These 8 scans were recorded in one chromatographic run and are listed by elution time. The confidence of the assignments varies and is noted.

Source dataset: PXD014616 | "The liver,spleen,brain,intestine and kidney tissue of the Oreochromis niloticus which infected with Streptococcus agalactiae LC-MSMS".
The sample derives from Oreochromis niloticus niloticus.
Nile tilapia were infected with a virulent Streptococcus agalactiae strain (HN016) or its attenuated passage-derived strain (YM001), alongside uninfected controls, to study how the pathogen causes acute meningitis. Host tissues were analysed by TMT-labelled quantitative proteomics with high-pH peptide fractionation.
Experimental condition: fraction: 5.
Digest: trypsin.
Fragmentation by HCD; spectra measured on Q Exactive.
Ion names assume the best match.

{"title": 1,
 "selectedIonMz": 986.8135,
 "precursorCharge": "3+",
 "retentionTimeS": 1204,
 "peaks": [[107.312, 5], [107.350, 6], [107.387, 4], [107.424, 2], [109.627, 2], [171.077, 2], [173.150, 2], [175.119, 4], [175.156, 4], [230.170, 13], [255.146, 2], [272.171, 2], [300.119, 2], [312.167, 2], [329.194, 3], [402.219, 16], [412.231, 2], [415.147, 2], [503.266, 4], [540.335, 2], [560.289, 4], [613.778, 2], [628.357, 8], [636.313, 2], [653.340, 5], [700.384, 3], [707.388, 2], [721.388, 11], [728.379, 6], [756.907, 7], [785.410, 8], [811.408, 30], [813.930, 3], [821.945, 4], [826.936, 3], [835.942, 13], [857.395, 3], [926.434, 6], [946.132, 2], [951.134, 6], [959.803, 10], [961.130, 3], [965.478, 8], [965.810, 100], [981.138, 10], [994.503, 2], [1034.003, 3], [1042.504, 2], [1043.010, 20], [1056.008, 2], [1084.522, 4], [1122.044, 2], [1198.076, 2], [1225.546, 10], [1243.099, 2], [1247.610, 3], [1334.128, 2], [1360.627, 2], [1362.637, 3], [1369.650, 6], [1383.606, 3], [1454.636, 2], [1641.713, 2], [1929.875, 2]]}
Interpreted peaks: 811.408 y9-CH4SO, 402.219 b2, 230.170 tag ion, 835.942 b14++, 721.388 b11++, 981.138 parent-NH3+++, 965.478 parent-CH4SO+++, 628.357 b9++, 756.907 b12++, 728.379 b6, 653.340 y7-CH4SO, 503.266 b3, 175.119 y1, 560.289 b4, 329.194 y3, 857.395 y9-H2O, 826.936 b14-H2O++, 700.384 a6, 1034.003 b18-NH3++, 255.146 y2-NH3, 312.167 y3-NH3, 300.119 int P[Oxidation]GE, 412.231 y4-CH4SO, 272.171 y2, 1198.076 b22-NH3++
Putative peptide: [TMT6plex]-GDTGPAGP[Oxidation]K[TMT6plex]GEAGTP[Oxidation]GENGTP[Oxidation]GAM[Oxidation]GPR
Confidence in the match: moderate

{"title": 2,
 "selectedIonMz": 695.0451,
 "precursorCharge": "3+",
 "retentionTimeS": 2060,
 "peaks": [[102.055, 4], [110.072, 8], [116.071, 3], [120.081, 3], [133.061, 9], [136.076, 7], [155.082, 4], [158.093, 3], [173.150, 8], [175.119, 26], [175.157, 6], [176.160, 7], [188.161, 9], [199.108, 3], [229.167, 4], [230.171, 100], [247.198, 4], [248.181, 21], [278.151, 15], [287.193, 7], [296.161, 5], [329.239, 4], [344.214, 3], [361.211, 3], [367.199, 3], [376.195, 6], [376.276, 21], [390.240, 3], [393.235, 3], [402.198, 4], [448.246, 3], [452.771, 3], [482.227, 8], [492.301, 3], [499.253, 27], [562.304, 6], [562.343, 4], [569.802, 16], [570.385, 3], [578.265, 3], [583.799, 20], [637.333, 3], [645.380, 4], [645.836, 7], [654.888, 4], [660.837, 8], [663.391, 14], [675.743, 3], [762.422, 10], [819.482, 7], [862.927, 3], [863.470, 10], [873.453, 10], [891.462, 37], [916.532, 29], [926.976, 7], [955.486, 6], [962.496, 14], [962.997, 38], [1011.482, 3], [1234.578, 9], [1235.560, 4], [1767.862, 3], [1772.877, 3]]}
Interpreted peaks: 230.171 tag ion, 916.532 y7, 376.276 y1, 583.799 b6++, 663.391 y4, 660.837 b8++, 287.193 b1, 819.482 y6, 645.380 y4-H2O, 102.055 imm(E), 562.343 y3, 390.240 a2, 578.265 b3
Putative peptide: [TMT6plex]-GMC[Carbamidomethyl]AC[Carbamidomethyl]K[TMT6plex]PGVTGEK[TMT6plex] picked at isotope +1
Confidence in the match: very strong

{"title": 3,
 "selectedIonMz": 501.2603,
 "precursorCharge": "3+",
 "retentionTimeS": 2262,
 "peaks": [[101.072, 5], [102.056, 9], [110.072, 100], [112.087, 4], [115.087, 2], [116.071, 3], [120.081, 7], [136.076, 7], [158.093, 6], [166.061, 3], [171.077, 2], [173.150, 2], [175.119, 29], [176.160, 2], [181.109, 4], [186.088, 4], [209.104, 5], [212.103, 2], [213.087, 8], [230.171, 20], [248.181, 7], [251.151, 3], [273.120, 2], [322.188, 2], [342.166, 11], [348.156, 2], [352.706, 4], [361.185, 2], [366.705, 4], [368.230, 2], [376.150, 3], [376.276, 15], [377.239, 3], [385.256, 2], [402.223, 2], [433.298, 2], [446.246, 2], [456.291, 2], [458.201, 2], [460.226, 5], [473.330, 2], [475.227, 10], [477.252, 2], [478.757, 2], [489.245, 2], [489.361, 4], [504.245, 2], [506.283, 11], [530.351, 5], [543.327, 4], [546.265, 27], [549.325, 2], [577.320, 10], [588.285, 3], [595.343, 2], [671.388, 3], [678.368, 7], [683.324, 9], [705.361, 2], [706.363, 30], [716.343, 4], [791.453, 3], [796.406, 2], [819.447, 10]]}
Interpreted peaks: 110.072 imm(H), 706.363 b4, 175.119 y1, 546.265 y5, 230.171 tag ion, 342.166 y6++, 506.283 b2, 577.320 b3, 819.447 b5, 475.227 y4, 102.056 imm(E), 683.324 y6, 678.368 a4, 120.081 imm(F), 158.093 y1-NH3, 209.104 int HA, 186.088 int AN, 112.087 imm(R-NH3), 181.109 int HA-CO, 251.151 int LH, 377.239 b1, 791.453 a5, 478.757 b6++, 273.120 y2-NH3, 458.201 y4-NH3, 549.325 a3, 361.185 y3, 322.188 int LHA, 796.406 y7
Putative peptide: [TMT6plex]-FEAELHANADR
Confidence in the match: very strong

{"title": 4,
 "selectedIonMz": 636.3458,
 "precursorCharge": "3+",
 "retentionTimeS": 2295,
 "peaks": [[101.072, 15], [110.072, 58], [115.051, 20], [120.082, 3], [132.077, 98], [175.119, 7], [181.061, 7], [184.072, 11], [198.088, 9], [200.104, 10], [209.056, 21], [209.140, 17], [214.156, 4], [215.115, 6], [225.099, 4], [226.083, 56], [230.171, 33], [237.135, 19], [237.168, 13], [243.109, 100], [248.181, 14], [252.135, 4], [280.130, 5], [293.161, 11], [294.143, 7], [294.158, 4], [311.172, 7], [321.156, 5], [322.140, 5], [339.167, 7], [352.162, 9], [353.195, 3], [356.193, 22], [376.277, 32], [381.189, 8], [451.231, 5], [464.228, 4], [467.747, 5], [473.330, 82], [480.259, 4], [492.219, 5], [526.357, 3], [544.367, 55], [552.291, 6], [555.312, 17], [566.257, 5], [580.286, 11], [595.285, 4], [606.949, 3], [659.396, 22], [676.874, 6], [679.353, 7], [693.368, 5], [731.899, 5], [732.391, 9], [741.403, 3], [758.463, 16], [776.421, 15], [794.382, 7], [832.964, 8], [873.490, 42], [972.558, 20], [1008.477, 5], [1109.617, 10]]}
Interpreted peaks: 243.109 b2, 473.330 y2, 110.072 imm(H), 226.083 b2-NH3, 544.367 y3, 873.490 y6, 230.171 tag ion, 376.277 y1, 659.396 y4, 356.193 b3, 972.558 y7, 237.135 int VH, 209.140 int VH-CO, 555.312 y8++, 758.463 y5, 776.421 y13++, 101.072 imm(Q), 237.168 y2++, 1109.617 y8, 200.104 int AQ, 732.391 y12-NH3++, 352.162 int HVD, 381.189 int SGVH, 832.964 y14++, 339.167 b3-NH3, 215.115 a2, 676.874 y11++, 731.899 y12-H2O++, 451.231 int VHVD, 294.158 int GVH, 225.099 b2-H2O, 526.357 y3-H2O
Putative peptide: NQIAQSGVHVDVDAPK[TMT6plex]
Confidence in the match: very strong

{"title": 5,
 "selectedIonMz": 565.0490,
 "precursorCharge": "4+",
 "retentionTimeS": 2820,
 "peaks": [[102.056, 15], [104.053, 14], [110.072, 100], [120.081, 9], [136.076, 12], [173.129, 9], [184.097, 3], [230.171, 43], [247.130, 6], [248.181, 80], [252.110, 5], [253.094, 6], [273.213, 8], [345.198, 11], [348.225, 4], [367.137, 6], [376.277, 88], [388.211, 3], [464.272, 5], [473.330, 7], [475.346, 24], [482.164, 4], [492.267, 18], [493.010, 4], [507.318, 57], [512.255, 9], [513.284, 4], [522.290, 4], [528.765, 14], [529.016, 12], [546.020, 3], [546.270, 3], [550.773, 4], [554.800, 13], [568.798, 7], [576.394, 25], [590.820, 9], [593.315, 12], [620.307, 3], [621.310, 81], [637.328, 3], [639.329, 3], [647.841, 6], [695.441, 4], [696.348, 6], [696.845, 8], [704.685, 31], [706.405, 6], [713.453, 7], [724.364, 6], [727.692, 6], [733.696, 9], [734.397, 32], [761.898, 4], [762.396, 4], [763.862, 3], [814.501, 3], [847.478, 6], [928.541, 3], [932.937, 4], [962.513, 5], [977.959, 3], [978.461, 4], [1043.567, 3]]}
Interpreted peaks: 110.072 imm(H), 376.277 y1, 621.310 b3, 230.171 tag ion, 734.397 b4, 576.394 y3, 475.346 y2, 492.267 b2, 102.056 imm(E), 593.315 a3, 345.198 b1, 120.081 imm(F), 590.820 y8++, 696.845 y10-NH3++, 713.453 y4, 647.841 y9++, 847.478 b5, 253.094 int HD, 367.137 int N[Deamidated]NH, 696.348 y10-H2O++, 464.272 a2, 252.110 int NH, 962.513 b6, 482.164 int N[Deamidated]NHD, 348.225 y4-H2O++, 695.441 y4-H2O, 762.396 y11++ iso1, 761.898 y11++, 522.290 y7++, 513.284 y7-H2O++, 928.541 y6, 639.329 y9-NH3++, 814.501 y5, 763.862 b11-NH3++, 1043.567 y7
Putative peptide: [TMT6plex]-DFEIIN[Deamidated]NHDNTHTVK[TMT6plex] picked at isotope +1
Confidence in the match: strong

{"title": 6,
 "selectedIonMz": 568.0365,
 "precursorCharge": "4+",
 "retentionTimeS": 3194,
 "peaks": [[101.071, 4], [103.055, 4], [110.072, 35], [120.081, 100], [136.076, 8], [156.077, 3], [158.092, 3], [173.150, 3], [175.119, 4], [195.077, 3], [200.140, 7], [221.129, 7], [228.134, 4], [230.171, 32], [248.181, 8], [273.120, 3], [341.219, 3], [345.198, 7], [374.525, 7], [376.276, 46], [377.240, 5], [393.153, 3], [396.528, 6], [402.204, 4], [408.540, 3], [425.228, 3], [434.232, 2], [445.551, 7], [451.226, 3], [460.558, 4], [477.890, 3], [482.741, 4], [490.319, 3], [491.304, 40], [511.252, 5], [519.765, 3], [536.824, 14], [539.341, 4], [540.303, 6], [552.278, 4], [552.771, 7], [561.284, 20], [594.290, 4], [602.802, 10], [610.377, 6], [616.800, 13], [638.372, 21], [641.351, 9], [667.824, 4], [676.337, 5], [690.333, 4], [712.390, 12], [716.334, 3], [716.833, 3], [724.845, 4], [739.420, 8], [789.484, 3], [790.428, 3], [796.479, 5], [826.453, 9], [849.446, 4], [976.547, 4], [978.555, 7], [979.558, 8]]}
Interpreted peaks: 120.081 imm(F), 376.276 y1, 491.304 y2, 110.072 imm(H), 230.171 tag ion, 638.372 y3, 712.390 b4, 826.453 y5, 641.351 b3, 739.420 y4, 136.076 imm(Y), 540.303 b2, 377.240 b1, 511.252 b7++, 101.071 imm(Q), 849.446 b5, 482.741 b6++, 425.228 b5++
Putative peptide: [TMT6plex]-FYTAHN[Deamidated]GM[Oxidation]QFSTFDK[TMT6plex]
Confidence in the match: weak
Lower-ranked matches: [TMT6plex]-FYTAHNGM[Oxidation]QFSTFDK[TMT6plex] picked at isotope +1, very weak
Either deamidation, or the instrument picked a heavier isotope.

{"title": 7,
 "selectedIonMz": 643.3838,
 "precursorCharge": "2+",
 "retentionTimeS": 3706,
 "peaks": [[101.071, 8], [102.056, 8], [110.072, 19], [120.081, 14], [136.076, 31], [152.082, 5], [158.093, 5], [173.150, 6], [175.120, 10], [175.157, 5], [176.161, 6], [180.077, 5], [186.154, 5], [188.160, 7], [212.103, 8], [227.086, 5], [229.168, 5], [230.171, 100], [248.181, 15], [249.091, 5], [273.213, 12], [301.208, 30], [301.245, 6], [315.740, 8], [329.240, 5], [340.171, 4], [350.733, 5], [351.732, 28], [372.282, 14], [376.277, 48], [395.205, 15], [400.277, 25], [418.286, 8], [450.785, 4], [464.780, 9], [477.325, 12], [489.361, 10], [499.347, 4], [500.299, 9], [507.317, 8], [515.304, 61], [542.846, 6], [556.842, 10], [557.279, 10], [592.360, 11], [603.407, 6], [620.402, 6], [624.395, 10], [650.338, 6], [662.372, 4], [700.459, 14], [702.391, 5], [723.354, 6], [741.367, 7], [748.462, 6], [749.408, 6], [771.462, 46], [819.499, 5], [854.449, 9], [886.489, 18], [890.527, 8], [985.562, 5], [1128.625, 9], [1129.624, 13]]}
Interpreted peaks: 230.171 tag ion, 515.304 b3, 376.277 y1, 771.462 y4, 301.208 b1, 400.277 b2, 886.489 y5, 372.282 a2, 120.081 imm(F), 273.213 a1, 477.325 y2, 624.395 y3, 985.562 y6, 662.372 b4
Putative peptide: [TMT6plex]-AVN[Deamidated]FFTK[TMT6plex]
Confidence in the match: very strong

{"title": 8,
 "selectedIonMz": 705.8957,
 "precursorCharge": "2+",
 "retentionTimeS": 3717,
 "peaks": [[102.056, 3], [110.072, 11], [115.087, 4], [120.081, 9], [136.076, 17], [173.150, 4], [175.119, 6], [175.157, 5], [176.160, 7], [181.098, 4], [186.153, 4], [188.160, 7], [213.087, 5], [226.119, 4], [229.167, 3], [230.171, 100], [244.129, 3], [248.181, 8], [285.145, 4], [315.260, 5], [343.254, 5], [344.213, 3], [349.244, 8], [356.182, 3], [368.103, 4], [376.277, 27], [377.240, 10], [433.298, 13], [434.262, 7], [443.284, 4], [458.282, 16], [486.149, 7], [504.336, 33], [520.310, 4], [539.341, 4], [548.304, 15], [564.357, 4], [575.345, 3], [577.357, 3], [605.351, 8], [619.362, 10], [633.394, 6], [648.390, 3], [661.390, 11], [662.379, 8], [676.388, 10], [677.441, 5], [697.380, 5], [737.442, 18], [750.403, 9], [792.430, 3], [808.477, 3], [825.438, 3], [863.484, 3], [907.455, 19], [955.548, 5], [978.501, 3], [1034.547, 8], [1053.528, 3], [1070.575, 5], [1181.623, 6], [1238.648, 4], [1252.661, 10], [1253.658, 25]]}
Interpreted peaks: 230.171 tag ion, 504.336 y3, 376.277 y1, 907.455 b6, 548.304 b3, 433.298 y2, 661.390 b4, 619.362 y4, 377.240 b1, 750.403 y5, 120.081 imm(F), 349.244 a1, 1034.547 y8, 434.262 b2, 633.394 a4, 697.380 parent-NH3++, 520.310 a3, 978.501 b7, 792.430 b5, 863.484 y6
Putative peptide: [TMT6plex]-FGNLMDAGK[TMT6plex]
Confidence in the match: very strong